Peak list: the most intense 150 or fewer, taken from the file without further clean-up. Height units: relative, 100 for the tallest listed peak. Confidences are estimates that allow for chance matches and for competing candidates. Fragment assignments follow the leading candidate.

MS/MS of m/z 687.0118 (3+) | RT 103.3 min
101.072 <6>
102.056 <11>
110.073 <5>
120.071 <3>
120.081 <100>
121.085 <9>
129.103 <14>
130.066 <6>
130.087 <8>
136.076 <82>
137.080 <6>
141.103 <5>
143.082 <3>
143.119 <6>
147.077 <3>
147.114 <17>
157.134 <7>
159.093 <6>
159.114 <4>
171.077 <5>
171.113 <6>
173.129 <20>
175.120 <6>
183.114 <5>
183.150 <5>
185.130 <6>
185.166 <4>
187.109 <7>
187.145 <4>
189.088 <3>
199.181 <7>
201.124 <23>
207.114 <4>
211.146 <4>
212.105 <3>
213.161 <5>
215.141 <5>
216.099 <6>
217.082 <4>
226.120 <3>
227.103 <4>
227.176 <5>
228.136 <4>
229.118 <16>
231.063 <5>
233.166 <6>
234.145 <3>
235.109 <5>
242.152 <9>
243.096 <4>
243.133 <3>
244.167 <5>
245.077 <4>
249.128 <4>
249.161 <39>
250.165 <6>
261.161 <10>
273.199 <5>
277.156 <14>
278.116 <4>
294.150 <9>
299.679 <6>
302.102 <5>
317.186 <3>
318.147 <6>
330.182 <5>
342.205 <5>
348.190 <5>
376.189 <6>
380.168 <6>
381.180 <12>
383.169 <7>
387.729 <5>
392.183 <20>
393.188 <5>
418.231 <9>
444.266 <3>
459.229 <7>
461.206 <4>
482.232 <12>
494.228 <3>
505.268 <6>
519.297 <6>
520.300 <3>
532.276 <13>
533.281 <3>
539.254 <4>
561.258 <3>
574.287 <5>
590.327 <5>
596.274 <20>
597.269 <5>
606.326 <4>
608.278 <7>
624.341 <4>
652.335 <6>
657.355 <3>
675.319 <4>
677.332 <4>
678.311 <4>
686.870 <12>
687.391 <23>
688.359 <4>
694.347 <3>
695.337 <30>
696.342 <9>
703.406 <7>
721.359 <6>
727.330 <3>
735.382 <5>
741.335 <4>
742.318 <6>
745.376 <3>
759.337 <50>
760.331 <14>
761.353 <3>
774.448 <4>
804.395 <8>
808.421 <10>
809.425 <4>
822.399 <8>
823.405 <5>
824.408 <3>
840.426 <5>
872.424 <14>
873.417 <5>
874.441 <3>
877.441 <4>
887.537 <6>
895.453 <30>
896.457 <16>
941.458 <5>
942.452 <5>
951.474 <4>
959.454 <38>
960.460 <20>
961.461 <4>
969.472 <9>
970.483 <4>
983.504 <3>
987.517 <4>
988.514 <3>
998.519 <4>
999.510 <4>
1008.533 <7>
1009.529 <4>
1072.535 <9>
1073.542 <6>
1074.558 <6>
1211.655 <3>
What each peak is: 120.081 (Imm-F), 121.085 (Imm-F iso1), 129.103 (y1-H2O), 130.087 (y1-NH3), 136.076 (Imm-Y), 137.080 (Imm-Y iso1), 147.114 (y1), 171.077 (int(TS-H2O)), 173.129 (int(IS-CO)), 183.114 (int(IS-H2O)), 189.088 (int(TS)), 201.124 (int(IS)), 207.114 (int(SF-CO)), 216.099 (int(NT)), 229.118 (int(LD)), 233.166 (int(LF-CO)), 235.109 (int(SF)), 249.161 (a2), 250.165 (a2 iso1), 261.161 (int(LF)), 277.156 (b2), 278.116 (int(YN)), 294.150 (y2), 330.182 (int(SFI-H2O)), 342.205 (int(LDL)), 348.190 (int(SFI)), 376.189 (int(DLF)), 380.168 (y6++), 381.180 (y3), 392.183 (b3), 393.188 (b3 iso1), 418.231 (y4-CH4SO), 482.232 (y4), 505.268 (b4), 532.276 (y5-CH4SO), 533.281 (y5-CH4SO iso1), 596.274 (y5), 624.341 (a5), 652.335 (b5), 695.337 (y12-H2O++), 735.382 (b6-H2O), 741.335 (y6-H2O), 742.318 (y6-NH3), 759.337 (y6), 808.421 (y7-CH4SO), 809.425 (y7-CH4SO iso1), 822.399 (b7-H2O), 823.405 (b7-H2O iso1), 824.408 (b7-H2O iso2), 840.426 (b7), 872.424 (y7), 895.453 (y8-CH4SO), 896.457 (y8-CH4SO iso1), 959.454 (y8), 960.460 (y8 iso1), 961.461 (y8 iso2), 969.472 (b8-H2O), 970.483 (b8-H2O iso1), 1072.535 (y9), 1073.542 (y9 iso1)
Peptide: YLDLFTSFISLYNTSM[Oxidation]K
Estimated confidence: confident, 99%
PTMs: oxidation on M16 | Chemical formula: C96H143N19O29S | Taxon: Homo sapiens | Observed mass: 2058.014 Da | Order not shown by the fragments: Y1-L2, T6-S7

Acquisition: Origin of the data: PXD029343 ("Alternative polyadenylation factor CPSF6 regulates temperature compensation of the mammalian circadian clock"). This one is from Homo sapiens. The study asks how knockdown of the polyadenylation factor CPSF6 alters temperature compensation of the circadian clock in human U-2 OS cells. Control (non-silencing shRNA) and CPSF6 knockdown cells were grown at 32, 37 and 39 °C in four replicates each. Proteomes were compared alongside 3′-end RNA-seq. Digestion enzyme: trypsin. Mass spectrometer Q Exactive HF, fragmentation HCD.